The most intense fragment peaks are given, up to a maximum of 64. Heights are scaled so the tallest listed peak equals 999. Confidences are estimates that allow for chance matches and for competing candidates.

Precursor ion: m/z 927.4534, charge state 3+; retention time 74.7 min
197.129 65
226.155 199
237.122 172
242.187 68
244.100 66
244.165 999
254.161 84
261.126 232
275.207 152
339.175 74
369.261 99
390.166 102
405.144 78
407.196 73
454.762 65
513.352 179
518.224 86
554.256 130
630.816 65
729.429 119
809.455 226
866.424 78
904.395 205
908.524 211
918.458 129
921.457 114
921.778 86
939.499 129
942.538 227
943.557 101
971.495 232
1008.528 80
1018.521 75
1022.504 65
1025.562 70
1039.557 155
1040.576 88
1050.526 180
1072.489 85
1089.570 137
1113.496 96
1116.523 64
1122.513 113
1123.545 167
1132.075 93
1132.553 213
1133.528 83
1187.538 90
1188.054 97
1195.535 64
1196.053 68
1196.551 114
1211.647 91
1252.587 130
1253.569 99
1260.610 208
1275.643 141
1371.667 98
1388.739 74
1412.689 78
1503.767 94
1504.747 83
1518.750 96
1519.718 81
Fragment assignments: 513.352: y4, 729.429: y6, 942.538: y9, 1089.570: y10, 1275.643: y11, 1388.739: y12, 1503.767: y13, 971.495: y17++, 1050.526: y19++, 1132.075: y20++, 1260.610: y22++, 261.126: b2, 390.166: b3, 518.224: b4, 1211.647: y11-CH4SO, 939.499: y17-CH4SO++, 1123.545: y20-NH3++, 197.129: b2-CH4SO, 921.457: precursor-H2O+++, 921.778: precursor-NH3+++, 405.144: int M[+15.9949]EQ, 554.256: int PNNID
Best candidate: LM[+15.9949]EQYGTPNNIDIWM[+15.9949]GGVSEPLKR
P(correct): 0.99
Molecular formula: C121H190N32O39S2
Theoretical neutral mass: 2779.3309 Da
Precursor neutral mass: 2779.338 Da
Order taken from the database: L1-M2, G6-T7, P8-I11, G16-V18, S19-E20, P21-R24

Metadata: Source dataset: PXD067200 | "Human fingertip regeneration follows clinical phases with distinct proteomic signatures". Sample origin: Homo sapiens. Sample conditions: material: wound fluid; clinical group: fingertip amputation wound; treatment: silicone finger cap. For digestion, trypsin was used. The instrument in this experiment was Q Exactive HF.